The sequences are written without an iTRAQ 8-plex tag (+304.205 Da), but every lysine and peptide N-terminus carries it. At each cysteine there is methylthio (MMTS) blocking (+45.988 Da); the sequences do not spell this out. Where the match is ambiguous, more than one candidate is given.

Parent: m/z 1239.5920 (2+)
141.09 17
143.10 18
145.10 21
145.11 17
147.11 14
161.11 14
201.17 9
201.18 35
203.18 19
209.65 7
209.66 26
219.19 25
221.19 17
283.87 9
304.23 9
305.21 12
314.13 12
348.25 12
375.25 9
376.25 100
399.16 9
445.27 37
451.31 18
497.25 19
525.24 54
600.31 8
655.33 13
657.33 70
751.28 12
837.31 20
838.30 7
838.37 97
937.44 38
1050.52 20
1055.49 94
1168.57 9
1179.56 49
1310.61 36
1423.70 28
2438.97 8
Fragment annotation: {"451.31": "y1+ +K", "600.31": "y2+ +C", "657.33": "y3+ +G", "1055.49": "y6+ +PWD", "1168.57": "y7+ +I", "376.25": "b1+ +A", "525.24": "b2+ +C", "838.37": "b5+ +PTD", "937.44": "b6+ +V", "1050.52": "b7+ +L", "1179.56": "b8+ +E", "1310.61": "b9+ +M", "1423.70": "b10+ +I", "348.25": "a1+", "497.25": "a2+", "314.13": "int PTD", "399.16": "int PWD", "655.33": "int PTDVLE", "305.21": "intact tag"}
Possible sequences: {"ACPTDVLEMIPWDGCK": 0.99}
Modifications: only the fixed ones
Molecular formula: C93[13C]14H172N24[15N]2O30S5
Monoisotopic mass: 2477.1747 Da
Share of listed intensity explained: 67%
Bonds covered: 11 of 15
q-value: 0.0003
Neutral mass: 2477.169 Da
Order not fixed by the main ion series: P3-D5, P11-D13

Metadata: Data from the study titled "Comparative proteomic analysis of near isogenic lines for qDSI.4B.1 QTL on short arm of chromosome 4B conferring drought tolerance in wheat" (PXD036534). The specimen is from Triticum aestivum. Sample details: strain: near-isogenic line pair qDSI.4B.1-8; material: flag leaf; time: 7 days after anthesis; fraction: 8. Proteolytic enzyme: trypsin. Note that the instrument was Q Exactive HF.